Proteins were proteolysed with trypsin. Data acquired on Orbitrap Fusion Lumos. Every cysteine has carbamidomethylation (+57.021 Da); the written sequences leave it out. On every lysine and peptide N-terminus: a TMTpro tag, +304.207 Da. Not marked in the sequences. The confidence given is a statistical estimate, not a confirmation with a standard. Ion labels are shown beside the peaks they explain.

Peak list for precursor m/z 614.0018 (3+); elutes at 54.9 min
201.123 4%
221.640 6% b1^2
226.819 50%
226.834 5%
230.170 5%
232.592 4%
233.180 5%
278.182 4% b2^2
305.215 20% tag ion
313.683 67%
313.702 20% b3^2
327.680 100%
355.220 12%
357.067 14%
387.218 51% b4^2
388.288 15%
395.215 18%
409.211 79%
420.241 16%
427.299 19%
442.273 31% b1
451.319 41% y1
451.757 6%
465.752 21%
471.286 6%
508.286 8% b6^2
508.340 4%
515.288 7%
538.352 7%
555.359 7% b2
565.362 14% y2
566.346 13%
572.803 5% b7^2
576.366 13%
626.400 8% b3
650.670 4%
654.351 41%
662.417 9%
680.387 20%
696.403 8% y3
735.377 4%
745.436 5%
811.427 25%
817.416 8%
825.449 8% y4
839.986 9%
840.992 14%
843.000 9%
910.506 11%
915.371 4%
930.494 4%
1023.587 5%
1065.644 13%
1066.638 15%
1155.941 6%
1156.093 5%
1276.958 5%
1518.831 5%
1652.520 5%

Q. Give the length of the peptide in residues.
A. The peptide is 10 residues long.

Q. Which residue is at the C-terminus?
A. Lysine [K].

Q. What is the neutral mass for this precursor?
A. Take the m/z, subtract 1.00728, multiply what remains by 3, and you get 1838.984 Da.

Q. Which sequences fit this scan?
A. HIAM[Oxidation]LEEMNK (0.99)

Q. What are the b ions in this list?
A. b1, b2, b3, b4, b6 and b7.

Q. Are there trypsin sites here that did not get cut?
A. Zero missed sites.

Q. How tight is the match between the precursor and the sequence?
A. By calculation the m/z is 614.0033, which means an error of -2.4 ppm.

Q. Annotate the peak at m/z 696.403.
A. Peak at m/z 696.403, assigned y3: the last 3 residues (MNK), charge 1+.